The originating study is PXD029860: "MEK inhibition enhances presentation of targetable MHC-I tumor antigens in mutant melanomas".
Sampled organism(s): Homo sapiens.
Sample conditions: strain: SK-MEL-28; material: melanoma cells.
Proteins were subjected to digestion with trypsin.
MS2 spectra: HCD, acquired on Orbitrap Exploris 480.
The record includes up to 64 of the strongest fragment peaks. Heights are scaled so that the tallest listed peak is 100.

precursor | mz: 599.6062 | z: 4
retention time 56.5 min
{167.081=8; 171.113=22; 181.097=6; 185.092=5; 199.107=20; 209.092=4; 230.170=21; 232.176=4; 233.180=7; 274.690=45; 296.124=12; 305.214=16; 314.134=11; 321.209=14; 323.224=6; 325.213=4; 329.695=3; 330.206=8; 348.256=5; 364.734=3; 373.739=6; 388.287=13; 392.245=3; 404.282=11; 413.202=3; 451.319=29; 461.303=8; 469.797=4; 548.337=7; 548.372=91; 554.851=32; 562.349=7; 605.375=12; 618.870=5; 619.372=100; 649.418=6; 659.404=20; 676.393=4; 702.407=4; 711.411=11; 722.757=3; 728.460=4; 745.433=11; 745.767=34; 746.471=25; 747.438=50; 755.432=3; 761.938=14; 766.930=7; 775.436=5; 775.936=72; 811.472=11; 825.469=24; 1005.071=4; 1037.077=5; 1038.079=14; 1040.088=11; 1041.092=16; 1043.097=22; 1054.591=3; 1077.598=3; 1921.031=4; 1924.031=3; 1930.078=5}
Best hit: [TMTpro]-VGSQK[TMTpro]EPSEVPTPK[TMTpro] (confidence 0.99)
Modifications: a TMTpro tag on the N-terminus, a TMTpro tag on K5 and a TMTpro tag on K14; Calculated monoisotopic mass: 2394.3940 Da; Precursor error: +0.7 ppm; Cleavages seen: 12 of 13; Protein match: High mobility group protein HMG-I/HMG-Y (HMGA1, P17096); Organism: Homo sapiens; Neutral mass: 2394.396 Da; Peptide ends: one end was not made by the enzyme
Peak annotations:
ion	m/z
b6²⁺	619.372
y2	548.372
b9²⁺	775.936
y2²⁺	274.690
b5²⁺	554.851
y1	451.319
y4	746.471
b10²⁺	825.469
int. PT-CO	171.113
int. PT	199.107
int. K[TMTpro]EP	659.404
tag ion	305.214
int. EPS-H2O	296.124
b1	404.282
int. EPS	314.134
b8²⁺	711.411
int. PS-H2O	167.081
b2	461.303
int. K[TMTpro]E	562.349
b3	548.337
b9-H2O²⁺	766.930
y3	649.418
y4²⁺	373.739
int. PT-H2O	181.097
int. PS	185.092
y4-H2O	728.460
b4	676.393
b8-H2O²⁺	702.407
y3²⁺	325.213
int. PSEV	413.202
y4-H2O²⁺	364.734